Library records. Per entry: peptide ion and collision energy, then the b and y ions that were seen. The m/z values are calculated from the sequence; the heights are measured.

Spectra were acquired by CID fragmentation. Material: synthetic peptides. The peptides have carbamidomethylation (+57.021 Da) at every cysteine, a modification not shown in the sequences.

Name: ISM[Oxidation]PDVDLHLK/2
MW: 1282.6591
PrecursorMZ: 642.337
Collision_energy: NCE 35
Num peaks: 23
201.123 13 b2
260.197 14 y2
313.187 6 y5(2+)
348.159 52 b3
397.256 34 y3
420.235 5 y7(2+)
445.212 8 b4
468.761 36 y8(2+)
510.340 133 y4
542.279 519 y9(2+)
560.238 33 b5
569.284 30 b10(2+)
625.367 282 y5
659.307 29 b6
724.435 61 y6
774.334 32 b7
839.462 34 y7
887.418 16 b8
936.515 999 y8
1024.477 46 b9
1083.550 44 y9
1137.561 58 b10
1170.582 10 y10

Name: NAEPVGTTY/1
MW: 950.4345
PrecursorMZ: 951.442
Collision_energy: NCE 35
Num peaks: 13
283.129 5 y2
315.130 17 b3
384.177 4 y3
412.183 8 b4
441.198 6 y4
511.251 59 b5
540.266 8 y5
568.273 38 b6
637.319 999 y6
669.320 149 b7
766.362 97 y7
770.368 147 b8
837.399 9 y8

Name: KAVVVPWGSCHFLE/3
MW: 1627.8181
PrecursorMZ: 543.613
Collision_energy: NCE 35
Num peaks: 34
200.139 1 b2
249.176 1 b5(2+)
261.145 12 y2
297.702 8 b6(2+)
299.208 4 b3
353.155 1 y5(2+)
390.742 52 b7(2+)
396.671 19 y6(2+)
398.276 27 b4
408.213 4 y3
419.253 22 b8(2+)
425.182 47 y7(2+)
462.769 13 b9(2+)
497.345 145 b5
518.221 3 y8(2+)
566.748 81 y9(2+)
594.397 20 b6
611.313 12 b11(2+)
616.282 27 y10(2+)
665.816 4 y11(2+)
684.848 69 b12(2+)
705.302 17 y5
715.350 1 y12(2+)
741.390 999 b13(2+)
750.869 4 y13(2+)
780.477 34 b7
792.334 20 y6
837.498 9 b8
849.356 61 y7
924.530 1 b9
1035.435 6 y8
1084.561 1 b10
1132.488 2 y9
1231.556 1 y10

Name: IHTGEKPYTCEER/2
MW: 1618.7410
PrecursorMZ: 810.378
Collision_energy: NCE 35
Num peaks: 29
251.150 126 b2
304.162 110 y2
352.198 156 b3
409.219 5 b4
433.204 3 y3
514.264 5 b9(2+)
538.262 186 b5
593.235 49 y4
594.279 20 b10(2+)
606.272 5 y9(2+)
634.782 27 y10(2+)
658.801 7 b11(2+)
666.357 227 b6
685.306 571 y11(2+)
694.282 52 y5
723.322 29 b12(2+)
753.836 367 y12(2+)
763.410 128 b7
857.346 58 y6
926.473 23 b8
954.399 999 y7
1027.521 31 b9
1082.494 254 y8
1187.551 12 b10
1211.536 41 y9
1268.558 287 y10
1316.594 87 b11
1369.605 286 y11
1445.637 77 b12

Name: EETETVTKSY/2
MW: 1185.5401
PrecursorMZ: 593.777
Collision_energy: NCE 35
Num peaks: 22
182.081 277 y1
259.092 70 b2
269.113 692 y2
299.166 2 y5(2+)
360.140 42 b3
397.208 371 y3
414.211 4 y7(2+)
459.724 32 b8(2+)
464.735 77 y8(2+)
489.183 93 b4
498.256 999 y4
503.240 205 b9(2+)
529.256 14 y9(2+)
597.324 6 y5
689.299 181 b6
698.372 373 y6
790.346 81 b7
827.415 114 y7
918.441 440 b8
928.462 243 y8
1005.474 417 b9
1057.505 219 y9

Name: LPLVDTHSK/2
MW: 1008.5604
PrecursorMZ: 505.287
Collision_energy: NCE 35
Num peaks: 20
147.113 2 y1
211.144 97 b2
234.145 23 y2
294.143 2 y5(2+)
324.228 43 b3
343.677 4 y6(2+)
371.204 9 y3
400.219 88 y7(2+)
423.297 40 b4
432.235 11 b8(2+)
448.745 999 y8(2+)
472.251 92 y4
538.324 55 b5
587.278 149 y5
639.371 4 b6
686.347 180 y6
776.430 26 b7
799.431 210 y7
863.462 17 b8
896.484 42 y8

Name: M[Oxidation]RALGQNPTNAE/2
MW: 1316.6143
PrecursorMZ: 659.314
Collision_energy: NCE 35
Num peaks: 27
219.098 25 y2
304.144 22 b2
333.140 31 y3
337.176 1 b6(2+)
375.181 35 b3
394.198 6 b7(2+)
434.188 12 y4
442.724 11 b8(2+)
488.265 185 b4
493.248 39 b9(2+)
531.241 470 y5
545.286 53 b5
550.269 234 b10(2+)
585.788 999 b11(2+)
585.797 999 y11(2+)
645.284 127 y6
673.345 204 b6
773.342 10 y7
787.388 624 b7
830.364 120 y8
884.441 14 b8
943.448 57 y9
985.488 124 b9
1014.485 31 y10
1099.531 67 b10
1170.568 6 b11
1170.586 6 y11

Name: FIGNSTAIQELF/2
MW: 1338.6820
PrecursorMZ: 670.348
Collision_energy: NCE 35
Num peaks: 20
261.160 24 b2
279.170 153 y2
318.181 40 b3
408.213 143 y3
432.224 55 b4
519.256 75 b5
536.271 580 y4
620.304 116 b6
649.356 279 y5
691.341 82 b7
720.393 89 y6
804.425 472 b8
821.440 77 y7
908.472 34 y8
932.484 237 b9
1022.515 12 y9
1061.526 999 b10
1079.537 19 y10
1174.610 265 b11
1192.621 31 y11

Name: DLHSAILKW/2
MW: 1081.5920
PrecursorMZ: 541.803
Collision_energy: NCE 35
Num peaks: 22
205.097 421 y1
227.108 8 b4(2+)
229.118 16 b2
280.184 2 y4(2+)
319.169 6 b6(2+)
333.192 237 y2
359.218 3 y6(2+)
366.177 235 b3
375.711 7 b7(2+)
427.748 999 y7(2+)
439.758 133 b8(2+)
446.276 116 y3
453.209 95 b4
484.290 389 y8(2+)
524.246 395 b5
559.360 84 y4
630.397 128 y5
637.330 429 b6
717.429 385 y6
750.414 829 b7
854.488 72 y7
878.509 406 b8

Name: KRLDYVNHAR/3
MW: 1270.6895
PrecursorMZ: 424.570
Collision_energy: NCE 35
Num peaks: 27
143.105 3 b2(2+)
175.119 177 y1
192.111 122 y3(2+)
199.647 10 b3(2+)
246.156 219 y2
249.133 295 y4(2+)
257.161 100 b4(2+)
285.203 41 b2
298.667 92 y5(2+)
338.692 121 b5(2+)
380.198 821 y6(2+)
383.215 477 y3
388.227 454 b6(2+)
398.287 163 b3
437.712 29 y7(2+)
445.248 62 b7(2+)
494.254 55 y8(2+)
497.258 999 y4
513.314 592 b4
549.296 167 b9(2+)
572.305 85 y9(2+)
596.326 73 y5
676.378 70 b5
759.390 61 y6
775.446 81 b6
874.417 5 y7
889.489 23 b7